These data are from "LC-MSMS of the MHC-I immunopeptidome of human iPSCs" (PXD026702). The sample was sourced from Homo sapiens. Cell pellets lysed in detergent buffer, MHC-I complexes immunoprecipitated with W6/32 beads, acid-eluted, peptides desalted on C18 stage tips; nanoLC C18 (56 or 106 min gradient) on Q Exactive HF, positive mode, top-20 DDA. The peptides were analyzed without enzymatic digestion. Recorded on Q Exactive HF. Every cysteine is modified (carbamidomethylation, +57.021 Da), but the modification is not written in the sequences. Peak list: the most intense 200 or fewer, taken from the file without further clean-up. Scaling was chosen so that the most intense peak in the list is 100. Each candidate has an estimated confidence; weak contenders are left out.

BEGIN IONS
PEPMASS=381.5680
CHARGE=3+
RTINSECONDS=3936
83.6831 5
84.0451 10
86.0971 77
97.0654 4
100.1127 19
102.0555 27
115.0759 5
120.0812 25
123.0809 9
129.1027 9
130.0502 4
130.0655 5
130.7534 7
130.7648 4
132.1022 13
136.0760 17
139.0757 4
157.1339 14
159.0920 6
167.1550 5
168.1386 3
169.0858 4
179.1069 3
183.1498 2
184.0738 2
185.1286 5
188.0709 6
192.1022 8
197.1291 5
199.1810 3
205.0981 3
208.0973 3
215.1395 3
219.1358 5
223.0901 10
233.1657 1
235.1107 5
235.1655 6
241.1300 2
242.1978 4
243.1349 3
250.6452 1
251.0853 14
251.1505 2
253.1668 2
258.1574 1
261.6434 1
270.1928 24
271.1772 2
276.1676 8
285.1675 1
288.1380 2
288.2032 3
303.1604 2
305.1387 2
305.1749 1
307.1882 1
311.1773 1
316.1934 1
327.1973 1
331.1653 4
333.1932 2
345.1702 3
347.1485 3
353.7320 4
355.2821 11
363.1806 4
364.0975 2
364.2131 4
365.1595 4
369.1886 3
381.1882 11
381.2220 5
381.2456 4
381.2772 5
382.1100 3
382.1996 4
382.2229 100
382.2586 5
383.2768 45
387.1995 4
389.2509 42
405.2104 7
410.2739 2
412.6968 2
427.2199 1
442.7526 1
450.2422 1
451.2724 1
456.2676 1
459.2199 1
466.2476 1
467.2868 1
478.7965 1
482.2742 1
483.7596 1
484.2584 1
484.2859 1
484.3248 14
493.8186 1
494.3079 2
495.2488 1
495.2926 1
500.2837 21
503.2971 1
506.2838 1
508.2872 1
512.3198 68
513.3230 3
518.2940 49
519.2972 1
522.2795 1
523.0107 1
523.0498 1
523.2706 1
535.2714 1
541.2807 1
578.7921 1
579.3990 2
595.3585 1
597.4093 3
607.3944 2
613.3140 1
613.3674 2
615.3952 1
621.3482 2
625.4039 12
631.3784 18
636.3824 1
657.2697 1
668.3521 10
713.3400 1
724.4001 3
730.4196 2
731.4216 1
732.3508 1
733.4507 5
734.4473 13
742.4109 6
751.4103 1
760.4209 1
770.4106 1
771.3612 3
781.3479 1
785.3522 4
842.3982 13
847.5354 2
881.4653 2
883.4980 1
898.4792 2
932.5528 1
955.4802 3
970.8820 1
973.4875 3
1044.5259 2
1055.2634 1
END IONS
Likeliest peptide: RLLELETRL
Match probability: 0.99
Modifications: none
Chemical formula: C50H91N15O15
Intensity explained: 48%
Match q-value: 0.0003
Taxon: Homo sapiens
Residues whose order the peaks leave open: R1-L2
Peak assignments: 86.0971 is imm. L/I, 512.3198 is b4, 518.2940 is y4, 383.2768 is b3, 389.2509 is y3, 102.0555 is imm. E, 270.1928 is b2, 500.2837 is y4-H2O, 631.3784 is y5, 484.3248 is a4, 132.1022 is y1, 625.4039 is b5, 355.2821 is a3, 84.0451 is imm. E-H2O, 742.4109 is y6-H2O, 387.1995 is int(ETR), 242.1978 is a2, 243.1349 is int(LE), 288.2032 is y2, 215.1395 is int(LE-CO), 597.4093 is a5, 369.1886 is int(ETR-H2O), 513.3230 is b4 iso1, 607.3944 is b5-H2O, 494.3079 is b4-H2O, 613.3674 is y5-H2O, 253.1668 is b2-NH3, 271.1772 is y2-NH3, 250.6452 is y4-H2O^2, 307.1882 is y5-H2O^2, 258.1574 is int(TR), 316.1934 is y5^2, 495.2926 is b4-NH3, 760.4209 is y6, 519.2972 is y4 iso1